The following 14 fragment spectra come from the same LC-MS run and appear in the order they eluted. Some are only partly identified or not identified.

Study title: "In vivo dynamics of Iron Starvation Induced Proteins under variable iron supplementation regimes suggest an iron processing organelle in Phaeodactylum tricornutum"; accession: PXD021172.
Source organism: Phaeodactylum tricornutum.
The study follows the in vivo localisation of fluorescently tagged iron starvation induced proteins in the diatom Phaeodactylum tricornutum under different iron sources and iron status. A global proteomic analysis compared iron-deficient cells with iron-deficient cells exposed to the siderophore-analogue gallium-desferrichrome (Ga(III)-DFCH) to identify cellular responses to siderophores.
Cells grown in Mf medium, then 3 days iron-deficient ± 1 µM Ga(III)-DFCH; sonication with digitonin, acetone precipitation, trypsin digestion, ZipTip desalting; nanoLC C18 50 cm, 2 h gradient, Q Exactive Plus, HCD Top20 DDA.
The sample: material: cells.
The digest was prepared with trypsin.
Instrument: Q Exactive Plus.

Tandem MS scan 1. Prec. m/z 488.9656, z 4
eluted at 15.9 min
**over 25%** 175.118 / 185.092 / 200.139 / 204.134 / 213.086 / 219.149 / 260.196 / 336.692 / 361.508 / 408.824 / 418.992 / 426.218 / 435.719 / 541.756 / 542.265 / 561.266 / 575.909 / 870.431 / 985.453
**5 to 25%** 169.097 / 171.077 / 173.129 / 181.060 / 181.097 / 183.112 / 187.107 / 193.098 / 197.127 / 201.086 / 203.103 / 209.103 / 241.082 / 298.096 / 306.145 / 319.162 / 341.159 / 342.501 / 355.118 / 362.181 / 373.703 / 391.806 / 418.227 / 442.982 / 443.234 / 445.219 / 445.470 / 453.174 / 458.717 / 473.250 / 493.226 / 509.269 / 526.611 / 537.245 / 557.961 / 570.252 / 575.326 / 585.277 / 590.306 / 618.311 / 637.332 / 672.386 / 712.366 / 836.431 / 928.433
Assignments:
  541.76 y9²⁺
  200.14 a2
  361.51 y9³⁺
  985.45 y8
  870.43 y7
  260.20 y2
  435.72 y7²⁺
  575.91 y15³⁺
  493.23 y8²⁺
  712.37 y5
  355.12 int C[+57.0215]HG
  453.17 int EH[+57.0215]E
  585.28 y10²⁺
Candidate peptides:
- NIC[+57.0215]HGSDSPDSAEH[+57.0215]ELK (0.20)
- NIC[+57.0215]HGSDSPDSAE[+57.0215]HELK (0.10)
- NIC[+57.0215]HGSDSPDSAEHE[+57.0215]LK (0.10)
Same sequence; the site is what is uncertain.
Observed mass: 1951.833 Da

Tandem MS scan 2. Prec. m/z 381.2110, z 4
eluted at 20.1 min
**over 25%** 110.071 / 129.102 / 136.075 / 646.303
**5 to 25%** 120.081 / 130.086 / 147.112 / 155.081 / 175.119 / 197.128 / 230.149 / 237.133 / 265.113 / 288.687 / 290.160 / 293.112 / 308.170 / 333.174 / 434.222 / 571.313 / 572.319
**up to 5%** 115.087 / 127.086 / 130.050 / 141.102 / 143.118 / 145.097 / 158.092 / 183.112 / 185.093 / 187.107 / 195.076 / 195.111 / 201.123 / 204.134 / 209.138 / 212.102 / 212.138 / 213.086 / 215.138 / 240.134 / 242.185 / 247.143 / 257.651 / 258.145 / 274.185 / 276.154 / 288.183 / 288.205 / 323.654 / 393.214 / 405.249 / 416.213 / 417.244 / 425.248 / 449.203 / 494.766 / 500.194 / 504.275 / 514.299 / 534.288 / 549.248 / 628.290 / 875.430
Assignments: no ion series assigned
Candidate peptides: not identified
Observed mass: 1520.815 Da

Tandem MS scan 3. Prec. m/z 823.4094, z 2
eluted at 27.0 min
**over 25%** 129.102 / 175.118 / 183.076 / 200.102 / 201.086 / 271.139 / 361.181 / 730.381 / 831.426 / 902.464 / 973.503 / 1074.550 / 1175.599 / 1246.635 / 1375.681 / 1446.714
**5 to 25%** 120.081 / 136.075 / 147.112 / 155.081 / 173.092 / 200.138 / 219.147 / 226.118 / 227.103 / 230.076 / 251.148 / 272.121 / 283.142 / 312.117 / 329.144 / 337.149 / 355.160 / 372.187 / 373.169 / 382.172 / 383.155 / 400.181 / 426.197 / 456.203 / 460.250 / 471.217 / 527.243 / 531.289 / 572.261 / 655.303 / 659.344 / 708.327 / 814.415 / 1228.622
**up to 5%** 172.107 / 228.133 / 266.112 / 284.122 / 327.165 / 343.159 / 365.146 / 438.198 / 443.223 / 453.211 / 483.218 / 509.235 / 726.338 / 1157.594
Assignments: no ion series assigned
Candidate peptides: no peptide assigned
Observed mass: 1644.804 Da

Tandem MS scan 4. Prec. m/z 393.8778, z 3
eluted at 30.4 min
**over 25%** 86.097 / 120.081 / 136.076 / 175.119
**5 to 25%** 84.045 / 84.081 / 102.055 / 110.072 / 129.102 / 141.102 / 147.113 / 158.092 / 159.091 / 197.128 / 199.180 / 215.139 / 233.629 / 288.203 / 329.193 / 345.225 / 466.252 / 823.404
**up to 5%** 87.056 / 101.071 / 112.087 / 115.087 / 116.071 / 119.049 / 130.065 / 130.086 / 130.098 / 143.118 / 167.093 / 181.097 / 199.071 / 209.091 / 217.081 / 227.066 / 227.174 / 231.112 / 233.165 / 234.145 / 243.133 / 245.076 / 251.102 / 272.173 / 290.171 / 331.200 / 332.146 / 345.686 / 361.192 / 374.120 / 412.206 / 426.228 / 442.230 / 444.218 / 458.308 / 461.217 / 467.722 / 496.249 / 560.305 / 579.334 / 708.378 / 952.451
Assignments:
  86.10 imm L/I
  175.12 y1
  110.07 imm H
  329.19 y3
  466.25 y4
  84.05 imm E-H2O
  199.18 a2
  102.06 imm E
  233.63 y4²⁺
  158.09 y1-NH3
  215.14 int LE-CO
  823.40 y7
  272.17 y2
  579.33 y5
  467.72 y8-H2O²⁺
  245.08 int ED
  708.38 y6
  227.07 int ED-H2O
  112.09 imm R-NH3
  243.13 int LE
  374.12 int EDE
  227.17 b2
  290.17 y5²⁺
  345.69 y6-H2O²⁺
  412.21 y7²⁺
  217.08 int ED-CO
  952.45 y8
Candidate peptides:
- LLEDELHGPR isolated at M+1 (0.99)
Explained intensity: 52%
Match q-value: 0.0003
Protein match: GYF domain-containing protein (PTTT1_LOCUS45594, A0A8J9SV53)
Observed mass: 1178.612 Da (M+1 peak)

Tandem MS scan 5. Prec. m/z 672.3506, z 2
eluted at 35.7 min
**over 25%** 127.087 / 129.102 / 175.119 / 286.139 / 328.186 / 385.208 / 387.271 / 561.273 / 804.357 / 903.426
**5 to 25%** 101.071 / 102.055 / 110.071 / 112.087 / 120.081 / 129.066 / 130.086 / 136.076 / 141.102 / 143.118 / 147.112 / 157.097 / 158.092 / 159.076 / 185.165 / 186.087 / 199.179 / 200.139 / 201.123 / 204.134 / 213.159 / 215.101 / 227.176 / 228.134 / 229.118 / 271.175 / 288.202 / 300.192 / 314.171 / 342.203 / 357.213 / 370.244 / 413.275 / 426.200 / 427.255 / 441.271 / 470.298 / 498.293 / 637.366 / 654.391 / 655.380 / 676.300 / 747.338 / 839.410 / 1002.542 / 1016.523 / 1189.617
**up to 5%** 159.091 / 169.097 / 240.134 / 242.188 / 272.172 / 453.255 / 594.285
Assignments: no ion series assigned
Candidate peptides: unassigned
Observed mass: 1342.687 Da

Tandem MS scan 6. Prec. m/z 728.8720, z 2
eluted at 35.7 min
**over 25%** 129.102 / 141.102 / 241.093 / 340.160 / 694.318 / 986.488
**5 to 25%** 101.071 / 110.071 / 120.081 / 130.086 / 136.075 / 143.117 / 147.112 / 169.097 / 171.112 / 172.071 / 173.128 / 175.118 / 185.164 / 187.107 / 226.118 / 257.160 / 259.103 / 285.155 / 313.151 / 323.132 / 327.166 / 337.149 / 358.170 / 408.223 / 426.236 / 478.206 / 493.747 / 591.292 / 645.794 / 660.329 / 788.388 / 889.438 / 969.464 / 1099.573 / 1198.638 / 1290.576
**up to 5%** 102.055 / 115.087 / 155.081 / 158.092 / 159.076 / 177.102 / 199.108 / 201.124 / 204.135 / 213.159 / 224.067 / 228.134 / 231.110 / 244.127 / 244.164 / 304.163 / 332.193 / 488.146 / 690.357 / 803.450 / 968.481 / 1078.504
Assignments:
  986.49 y8
  241.09 b3-H2O
  340.16 b4-H2O
  175.12 y1
  1099.57 y9
  259.10 b3
  172.07 b2
  169.10 int SV-H2O
  358.17 b4
  226.12 int GSV-H2O
  101.07 imm Q
  493.75 y8²⁺
  327.17 int PTQ
  185.16 int VL-CO
  660.33 y5
  1198.64 y10
  889.44 y7
  187.11 int SV
  171.11 int PT-CO
  969.46 y8-NH3
  788.39 y6
  244.13 int GSV
  213.16 int VL
  102.06 imm E
  968.48 y8-H2O
  231.11 a3
  304.16 y2
  199.11 int PT
  158.09 y1-NH3
Candidate peptides:
- NGSVLPTQAD[+57.0215]IER (0.60)
- NGSVLPTQADIE[+57.0215]R (0.15)
Same sequence; the site is what is uncertain.
Observed mass: 1455.729 Da

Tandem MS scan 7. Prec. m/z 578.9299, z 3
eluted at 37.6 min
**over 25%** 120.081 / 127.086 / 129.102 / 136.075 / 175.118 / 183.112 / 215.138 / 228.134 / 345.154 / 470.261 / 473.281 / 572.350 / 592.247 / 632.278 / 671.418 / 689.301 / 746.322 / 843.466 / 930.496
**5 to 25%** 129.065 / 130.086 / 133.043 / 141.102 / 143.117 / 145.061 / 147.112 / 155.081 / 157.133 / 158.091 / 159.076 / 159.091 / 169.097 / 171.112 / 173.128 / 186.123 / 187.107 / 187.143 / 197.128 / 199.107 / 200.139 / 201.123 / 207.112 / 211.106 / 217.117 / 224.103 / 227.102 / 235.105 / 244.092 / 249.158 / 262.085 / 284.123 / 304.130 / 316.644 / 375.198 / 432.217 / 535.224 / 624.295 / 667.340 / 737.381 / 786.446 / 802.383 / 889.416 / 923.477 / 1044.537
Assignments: no ion series assigned
Candidate peptides: unassigned
Observed mass: 1733.768 Da

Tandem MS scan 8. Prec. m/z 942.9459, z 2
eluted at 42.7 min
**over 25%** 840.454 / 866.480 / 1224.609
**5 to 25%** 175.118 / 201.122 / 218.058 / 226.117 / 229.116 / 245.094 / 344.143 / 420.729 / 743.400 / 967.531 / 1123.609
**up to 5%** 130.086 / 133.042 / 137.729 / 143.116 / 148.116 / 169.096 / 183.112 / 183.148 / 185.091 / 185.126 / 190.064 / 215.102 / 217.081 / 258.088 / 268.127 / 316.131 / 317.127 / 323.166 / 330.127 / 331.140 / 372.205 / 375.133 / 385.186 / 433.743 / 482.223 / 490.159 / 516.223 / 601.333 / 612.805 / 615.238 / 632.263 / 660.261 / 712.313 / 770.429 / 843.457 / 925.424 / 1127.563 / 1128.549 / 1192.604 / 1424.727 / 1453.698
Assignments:
  1224.61 y12
  866.48 y9
  175.12 y1
  201.12 int DL-CO
  229.12 int DL
  218.06 b2
  967.53 y10
  344.14 int DDL
  330.13 int VDD
  1127.56 y11
  660.26 b6
  133.04 imm C(cam)
  169.10 int PA
  612.81 y12²⁺
  258.09 int PC[+57.0215]
  433.74 y9²⁺
  317.13 b3
  375.13 int C[+57.0215]VD
  601.33 y6
  632.26 a6
  490.16 int C[+57.0215]VDD
  190.06 a2
  215.10 int VD
Candidate peptides:
- GC[+57.0215]VDDLPC[+57.0215]TPPAAQGGLR isolated at M+1 (0.90)
Explained intensity: 62%
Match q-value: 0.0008
Protein match: Uncharacterized protein (PHATRDRAFT_48085, B7G5X8)
Observed mass: 1883.877 Da (M+1 peak)

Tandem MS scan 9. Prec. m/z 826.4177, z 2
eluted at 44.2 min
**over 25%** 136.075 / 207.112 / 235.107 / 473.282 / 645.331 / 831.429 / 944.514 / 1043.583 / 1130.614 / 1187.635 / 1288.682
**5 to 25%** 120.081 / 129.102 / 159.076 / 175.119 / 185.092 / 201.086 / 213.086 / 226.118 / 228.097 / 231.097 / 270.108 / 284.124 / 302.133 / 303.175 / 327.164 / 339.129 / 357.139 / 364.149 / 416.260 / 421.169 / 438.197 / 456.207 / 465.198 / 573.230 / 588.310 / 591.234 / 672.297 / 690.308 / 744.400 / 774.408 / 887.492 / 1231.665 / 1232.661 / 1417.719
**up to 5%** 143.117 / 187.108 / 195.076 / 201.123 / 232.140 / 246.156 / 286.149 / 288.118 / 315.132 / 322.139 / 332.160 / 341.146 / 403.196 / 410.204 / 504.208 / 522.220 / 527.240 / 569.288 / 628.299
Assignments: no ion series assigned
Candidate peptides: unknown
Observed mass: 1650.821 Da

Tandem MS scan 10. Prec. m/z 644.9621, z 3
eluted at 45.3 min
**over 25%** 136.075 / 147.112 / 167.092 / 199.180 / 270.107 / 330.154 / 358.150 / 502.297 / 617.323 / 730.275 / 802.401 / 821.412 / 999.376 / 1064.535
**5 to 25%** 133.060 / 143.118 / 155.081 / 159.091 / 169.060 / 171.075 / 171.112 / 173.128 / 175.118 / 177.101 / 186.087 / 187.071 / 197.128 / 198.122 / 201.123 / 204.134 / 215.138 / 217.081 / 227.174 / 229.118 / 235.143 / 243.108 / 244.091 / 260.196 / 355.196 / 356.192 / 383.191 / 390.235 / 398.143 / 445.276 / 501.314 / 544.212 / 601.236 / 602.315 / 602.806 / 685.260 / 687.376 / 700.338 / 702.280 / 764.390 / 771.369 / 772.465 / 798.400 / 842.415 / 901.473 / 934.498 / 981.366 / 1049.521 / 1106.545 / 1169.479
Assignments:
  270.11 int PGD
  730.28 b6
  821.41 y8
  999.38 b9
  358.15 b2
  167.09 a1
  617.32 y6
  502.30 y5
  136.08 imm Y
  330.15 a2
  147.11 y1
  764.39 y7
  201.12 int DL-CO
  544.21 b4
  702.28 a6
  934.50 y9
  244.09 int GEG
  186.09 int GQ
  601.24 b5
  260.20 y2
  243.11 int GGQ
  155.08 int PG
  1106.55 y11
  143.12 int LG-CO
  383.19 int PGDL
  187.07 int GE
  445.28 y4
  356.19 int GGQL
  171.11 int LG
  169.06 int GE-H2O
  1049.52 y10
  1169.48 b11
  981.37 b9-H2O
  229.12 int DL
Candidate peptides:
- H[+57.0215]YGEGEPGDLGFDGGQLK (0.50)
- [+57.0215]-HYGEGEPGDLGFDGGQLK (0.20)
Same sequence; the site is what is uncertain.
Observed mass: 1931.864 Da

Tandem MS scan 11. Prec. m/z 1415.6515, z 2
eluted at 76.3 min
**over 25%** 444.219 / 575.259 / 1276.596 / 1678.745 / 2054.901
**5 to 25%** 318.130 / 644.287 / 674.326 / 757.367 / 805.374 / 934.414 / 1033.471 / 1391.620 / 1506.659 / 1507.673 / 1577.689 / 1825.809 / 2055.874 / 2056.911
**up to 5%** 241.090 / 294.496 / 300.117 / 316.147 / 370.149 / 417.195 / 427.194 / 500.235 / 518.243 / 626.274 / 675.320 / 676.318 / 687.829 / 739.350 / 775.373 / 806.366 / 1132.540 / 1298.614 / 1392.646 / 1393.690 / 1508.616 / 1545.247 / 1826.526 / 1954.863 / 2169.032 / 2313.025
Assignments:
  444.22 y4
  575.26 b6
  1678.75 y16
  2054.90 y19
  1276.60 y12
  1825.81 y17
  805.37 y7
  1391.62 y13
  1577.69 y15
  934.41 y8
  674.33 y6
  1033.47 y9
  1507.67 y14 isotope
  1506.66 y14
  318.13 b3
  644.29 b7-H2O
  757.37 b8-H2O
  1132.54 y10
  427.19 y4-NH3
  500.24 b5-H2O
  775.37 b8
  300.12 b3-H2O
  316.15 int TDV
  417.20 b4
  518.24 b5
Candidate peptides:
- TTDVTGSITQFTADDGSVVEMVMPGDR isolated at M+1 (0.95)
Explained intensity: 83%
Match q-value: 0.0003
Protein match: Elongation factor Tu, chloroplastic (tufA, A0T0K6)
Observed mass: 2829.288 Da (M+1 peak)

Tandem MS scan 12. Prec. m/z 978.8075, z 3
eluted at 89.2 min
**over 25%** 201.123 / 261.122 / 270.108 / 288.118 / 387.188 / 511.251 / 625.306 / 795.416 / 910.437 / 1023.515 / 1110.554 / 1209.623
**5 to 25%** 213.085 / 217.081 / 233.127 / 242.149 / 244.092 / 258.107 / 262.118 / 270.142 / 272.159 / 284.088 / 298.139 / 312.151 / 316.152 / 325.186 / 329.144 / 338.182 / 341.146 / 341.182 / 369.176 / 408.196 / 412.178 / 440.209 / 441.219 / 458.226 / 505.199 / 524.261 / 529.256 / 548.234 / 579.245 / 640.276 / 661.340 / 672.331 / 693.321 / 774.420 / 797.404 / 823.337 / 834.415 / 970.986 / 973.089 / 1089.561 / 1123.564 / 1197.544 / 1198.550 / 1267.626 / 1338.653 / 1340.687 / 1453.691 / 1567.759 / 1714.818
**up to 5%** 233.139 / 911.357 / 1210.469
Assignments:
  1110.55 y9
  795.42 y6
  910.44 y7
  270.11 b3-H2O
  1209.62 y10
  625.31 y4
  261.12 int PY
  387.19 b4
  201.12 int TV
  288.12 b3
  511.25 b6-H2O
  1023.52 y8
  272.16 int TVA
  233.13 int PY-CO
  338.18 y2
  458.23 b5
  242.15 int VAA
  369.18 b4-H2O
  524.26 y3
  1714.82 y14
  440.21 b5-H2O
  1338.65 y11
  529.26 b6
  217.08 int DT
  298.14 int DTV-H2O
  1453.69 y12
  1567.76 y13
  316.15 int DTV
  262.12 int FN
Candidate peptides:
- ADTVAAPYFNGIFNN[+0.9840]EVSIDGLTWYR (0.65)
- ADTVAAPYFNGIFNNEVSIDGLTWYR isolated at M+1 (0.10)
- ADTVAAPYFN[+0.9840]GIFNNEVSIDGLTWYR (0.10)
- ADTVAAPYFNGIFN[+0.9840]NEVSIDGLTWYR (0.10)
Protein match: Chlorophyll a-b binding protein, chloroplastic (PTTT1_LOCUS50880, A0A8J9TFJ8)
Observed mass: 2933.401 Da

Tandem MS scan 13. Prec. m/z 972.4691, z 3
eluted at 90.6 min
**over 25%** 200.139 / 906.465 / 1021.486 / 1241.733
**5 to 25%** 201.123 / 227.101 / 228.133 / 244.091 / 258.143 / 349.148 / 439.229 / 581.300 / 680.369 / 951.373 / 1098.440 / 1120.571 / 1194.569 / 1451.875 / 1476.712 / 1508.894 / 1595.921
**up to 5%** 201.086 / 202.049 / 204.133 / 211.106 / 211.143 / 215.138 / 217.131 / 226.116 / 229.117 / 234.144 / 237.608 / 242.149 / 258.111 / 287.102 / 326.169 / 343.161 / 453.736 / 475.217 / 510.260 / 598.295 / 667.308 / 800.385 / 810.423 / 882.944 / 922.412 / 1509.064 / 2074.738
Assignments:
  906.47 y8
  1021.49 y9
  200.14 a2
  227.10 int PE
  680.37 y6
  1476.71 y13
  244.09 int DQ
  228.13 b2
  581.30 y5
  1120.57 y10
  439.23 y3
  201.12 int LD-CO
  211.14 int IP
  229.12 int LD
  242.15 int VAA
  510.26 y4
  453.74 y8²⁺
  343.16 int DQV
  211.11 b2-NH3
  326.17 int PEV
Candidate peptides:
- NIPEFETAM[+15.9949]EFILDQVDPEVAATYR isolated at M+1 (0.85)
Explained intensity: 61%
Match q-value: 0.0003
Protein match: YdbS-like PH domain-containing protein (PTTT1_LOCUS22544, A0A8J9X4Q9)
Observed mass: 2914.385 Da (M+1 peak)

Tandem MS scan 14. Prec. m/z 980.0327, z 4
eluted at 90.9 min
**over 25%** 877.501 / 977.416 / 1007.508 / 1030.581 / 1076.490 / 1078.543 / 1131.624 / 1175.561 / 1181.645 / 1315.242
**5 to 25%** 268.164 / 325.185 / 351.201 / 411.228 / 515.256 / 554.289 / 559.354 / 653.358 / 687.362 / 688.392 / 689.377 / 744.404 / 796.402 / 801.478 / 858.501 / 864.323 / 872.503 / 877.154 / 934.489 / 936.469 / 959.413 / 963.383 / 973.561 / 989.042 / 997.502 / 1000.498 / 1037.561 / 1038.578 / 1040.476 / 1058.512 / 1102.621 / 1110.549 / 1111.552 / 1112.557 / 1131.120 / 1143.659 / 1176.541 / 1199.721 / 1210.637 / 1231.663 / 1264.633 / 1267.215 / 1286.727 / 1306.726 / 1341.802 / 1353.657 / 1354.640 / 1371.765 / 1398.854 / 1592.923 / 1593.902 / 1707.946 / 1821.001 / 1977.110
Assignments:
  1315.24 y26²⁺
  977.42 b9
  1076.49 b10
  1131.62 y22²⁺ isotope
  1175.56 b11
  1181.65 y23²⁺
  973.56 y9
  877.15 y26³⁺
  989.04 y19²⁺
  268.16 int LPG
  1592.92 y15
  1131.12 y22²⁺
  559.35 y5
  1102.62 y21²⁺
  1306.73 y26-NH3²⁺
  554.29 int PGLTGQ
  1038.58 y20²⁺
  1821.00 y17
  872.50 y8
  1341.80 y13
  1977.11 y19
  959.41 b9-H2O
  688.39 y6
  1199.72 y11
  1371.77 y27²⁺
  1707.95 y16
  801.48 y7
Candidate peptides:
- VIC[+57.0215]STTADEVVLPGLTGQVGVLDGH[+57.0215]AALITALETGLLR (0.55)
- VIC[+57.0215]STTADEVVLPGLTGQVGVLD[+57.0215]GHAALITALETGLLR (0.15)
Same sequence; the site is what is uncertain.
Observed mass: 3916.102 Da